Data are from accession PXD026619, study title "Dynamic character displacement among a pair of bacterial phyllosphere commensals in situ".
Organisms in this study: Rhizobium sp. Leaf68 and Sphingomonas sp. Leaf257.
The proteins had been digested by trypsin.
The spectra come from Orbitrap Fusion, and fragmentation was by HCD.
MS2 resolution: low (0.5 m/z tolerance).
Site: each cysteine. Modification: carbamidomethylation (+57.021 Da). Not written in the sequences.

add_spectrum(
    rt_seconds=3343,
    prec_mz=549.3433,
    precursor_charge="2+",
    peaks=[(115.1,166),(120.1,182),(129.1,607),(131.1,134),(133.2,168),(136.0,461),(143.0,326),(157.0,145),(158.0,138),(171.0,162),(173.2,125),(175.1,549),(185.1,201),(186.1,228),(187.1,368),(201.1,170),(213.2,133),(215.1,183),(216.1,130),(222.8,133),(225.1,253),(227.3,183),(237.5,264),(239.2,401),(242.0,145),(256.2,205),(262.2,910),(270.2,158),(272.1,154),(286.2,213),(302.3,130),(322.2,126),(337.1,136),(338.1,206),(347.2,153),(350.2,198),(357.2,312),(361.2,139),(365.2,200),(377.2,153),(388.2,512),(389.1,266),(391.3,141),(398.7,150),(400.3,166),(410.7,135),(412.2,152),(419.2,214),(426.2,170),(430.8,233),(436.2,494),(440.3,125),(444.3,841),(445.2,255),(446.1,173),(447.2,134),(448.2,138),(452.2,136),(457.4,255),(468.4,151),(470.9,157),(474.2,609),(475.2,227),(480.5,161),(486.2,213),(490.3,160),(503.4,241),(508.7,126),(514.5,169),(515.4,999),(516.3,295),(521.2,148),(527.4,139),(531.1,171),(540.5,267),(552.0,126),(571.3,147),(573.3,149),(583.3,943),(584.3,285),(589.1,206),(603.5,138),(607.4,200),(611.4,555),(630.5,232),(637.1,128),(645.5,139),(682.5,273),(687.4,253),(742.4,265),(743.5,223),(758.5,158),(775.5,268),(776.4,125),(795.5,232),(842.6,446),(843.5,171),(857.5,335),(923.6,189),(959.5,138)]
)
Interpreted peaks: 175.1 -> y(1) | 515.4 -> y(4) | 630.5 -> y(5) | 743.5 -> y(6) | 842.6 -> y(7) | 256.2 -> b(2) | 468.4 -> b(4) | 583.3 -> b(5) | 682.5 -> b(6) | 795.5 -> b(7) | 923.6 -> b(8) | 286.2 -> y(2)-17 | 239.2 -> b(2)-17 | 540.5 -> parent-18^2 | 516.3 -> y(4) 13C | 584.3 -> b(5) 13C | 843.5 -> y(7) 13C
Plausible peptides:
1. VRVLDVLQR, secure, 99%
Modified residues: none; Formula: C48H88N16O13; Error: +0.3 ppm; Share of listed intensity explained: 25%; Bond coverage: 7 of 8; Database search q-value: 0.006; Protein match: Small ribosomal subunit protein uS8 (rpsH, A0ABU5LV86); Residues: 34-42; Measured neutral mass: 1096.672 Da